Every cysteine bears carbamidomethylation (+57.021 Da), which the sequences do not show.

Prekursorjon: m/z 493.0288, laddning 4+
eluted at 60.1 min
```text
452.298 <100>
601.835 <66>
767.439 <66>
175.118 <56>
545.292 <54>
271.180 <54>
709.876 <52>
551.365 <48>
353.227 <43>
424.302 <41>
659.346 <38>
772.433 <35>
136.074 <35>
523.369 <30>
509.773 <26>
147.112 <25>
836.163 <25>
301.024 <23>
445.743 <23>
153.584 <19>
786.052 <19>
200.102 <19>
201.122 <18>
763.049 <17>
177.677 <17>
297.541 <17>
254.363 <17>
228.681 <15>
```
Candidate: RPVVVTDLAQYADRPIR
ID confidence: high
Could also be: none in contention
Assignments: [(452.298, "b4+"), (601.835, "y10++"), (767.439, "b7+"), (175.118, "y1+"), (545.292, "y9++"), (271.180, "y4++"), (709.876, "y12++"), (551.365, "b5+"), (353.227, "b3+"), (424.302, "a4+"), (659.346, "y11++"), (136.074, "imm(Y)"), (523.369, "a5+"), (509.773, "y8++"), (445.743, "y7++"), (200.102, "internal AQ"), (201.122, "internal VT")]

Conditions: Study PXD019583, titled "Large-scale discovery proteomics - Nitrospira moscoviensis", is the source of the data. The analysed material came from Nitrospira moscoviensis. The peptides result from digestion with trypsin. Mass spectrometer: Q Exactive.